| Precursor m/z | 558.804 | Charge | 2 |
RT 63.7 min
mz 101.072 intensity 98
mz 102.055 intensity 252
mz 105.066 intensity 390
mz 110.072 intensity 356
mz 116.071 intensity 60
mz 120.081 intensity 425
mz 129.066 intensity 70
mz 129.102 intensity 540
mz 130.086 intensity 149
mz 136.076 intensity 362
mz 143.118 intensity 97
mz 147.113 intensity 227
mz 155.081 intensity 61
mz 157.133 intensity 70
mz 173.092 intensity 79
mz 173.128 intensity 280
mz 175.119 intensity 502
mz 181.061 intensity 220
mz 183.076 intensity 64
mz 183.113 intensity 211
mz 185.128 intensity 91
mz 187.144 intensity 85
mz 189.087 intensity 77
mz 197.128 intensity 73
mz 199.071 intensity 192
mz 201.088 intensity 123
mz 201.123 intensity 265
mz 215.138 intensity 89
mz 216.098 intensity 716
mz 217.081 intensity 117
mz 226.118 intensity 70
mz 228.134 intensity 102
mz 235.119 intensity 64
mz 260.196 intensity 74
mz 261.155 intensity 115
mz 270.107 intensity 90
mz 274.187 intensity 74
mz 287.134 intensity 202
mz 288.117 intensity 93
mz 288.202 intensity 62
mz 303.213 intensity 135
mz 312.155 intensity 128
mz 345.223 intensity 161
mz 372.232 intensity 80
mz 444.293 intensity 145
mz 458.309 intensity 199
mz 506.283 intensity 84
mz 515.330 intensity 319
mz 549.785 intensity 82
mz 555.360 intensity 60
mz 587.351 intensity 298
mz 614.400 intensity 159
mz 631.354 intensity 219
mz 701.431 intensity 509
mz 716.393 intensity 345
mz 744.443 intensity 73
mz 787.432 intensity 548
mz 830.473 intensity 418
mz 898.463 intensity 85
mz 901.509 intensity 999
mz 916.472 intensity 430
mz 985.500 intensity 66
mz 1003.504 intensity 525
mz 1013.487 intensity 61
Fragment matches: 175.119 is y1+, 288.202 is y2+, 444.293 is y4+, 515.330 is y5+, 614.400 is y6+, 701.431 is y7+, 830.473 is y8+, 901.509 is y9+, 216.098 is b2+, 287.134 is b3+, 506.283 is y10-H2O++, 199.071 is b2-NH3+, 270.107 is b3-NH3+, 228.134 is internal VAG, 288.117 is internal AES, 101.072 is imm Q, 102.055 is imm E
Proposed peptide: SQAESVAGVLR
Conf.: firm, 99%
Calculated mass: 1115.5935 Da; Intensity explained: 37%; Cleavages seen: 8 of 10; Protein's organism: Mus musculus; Observed mass: 1115.593 Da; Residues the ladder does not order: S1-Q2, G8-V9

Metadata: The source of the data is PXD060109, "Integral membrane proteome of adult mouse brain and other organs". The specimen is from Mus musculus. The sample: genotype: wild type; material: lung; extract: integral membrane fraction (carbonate-extracted); time: adult. The protease here was trypsin.